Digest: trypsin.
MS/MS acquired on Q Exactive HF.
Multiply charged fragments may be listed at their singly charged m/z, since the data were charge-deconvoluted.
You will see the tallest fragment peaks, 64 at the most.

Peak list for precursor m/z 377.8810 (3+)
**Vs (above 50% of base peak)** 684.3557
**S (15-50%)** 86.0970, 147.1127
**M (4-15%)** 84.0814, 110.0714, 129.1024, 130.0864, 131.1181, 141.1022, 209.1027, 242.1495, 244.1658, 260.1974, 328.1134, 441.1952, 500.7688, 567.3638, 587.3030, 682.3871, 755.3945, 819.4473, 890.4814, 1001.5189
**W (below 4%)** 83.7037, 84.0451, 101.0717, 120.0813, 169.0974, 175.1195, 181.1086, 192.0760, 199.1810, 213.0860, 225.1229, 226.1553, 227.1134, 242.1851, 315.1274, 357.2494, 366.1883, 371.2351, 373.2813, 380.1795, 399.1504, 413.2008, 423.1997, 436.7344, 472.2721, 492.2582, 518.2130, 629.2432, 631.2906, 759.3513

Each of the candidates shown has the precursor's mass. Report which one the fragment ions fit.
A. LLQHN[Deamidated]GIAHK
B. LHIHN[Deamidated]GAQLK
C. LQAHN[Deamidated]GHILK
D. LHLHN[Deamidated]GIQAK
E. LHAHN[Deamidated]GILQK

Answer: C
Matched fragment ions of the b and y series: 1 for A, 2 for B, 10 for C, 1 for D and 2 for E.

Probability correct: 0.99
Identified fragments: 147.1127 -> y1 | 260.1974 -> y2 | 373.2813 -> y3 | 567.3638 -> y5 | 682.3871 -> y6 | 819.4473 -> y7 | 890.4814 -> y8 | 242.1495 -> b2 | 759.3513 -> b7 | 380.1795 -> b7++ | 129.1024 -> y1-H2O | 130.0864 -> y1-NH3 | 242.1851 -> y2-H2O | 1001.5189 -> y9-NH3 | 225.1229 -> b2-NH3 | 423.1997 -> int. N[Deamidated]GHI | 84.0451 -> Q-NH3 immonium | 84.0814 -> K-NH3 immonium | 86.0970 -> L/I immonium | 101.0717 -> Q immonium | 110.0714 -> H immonium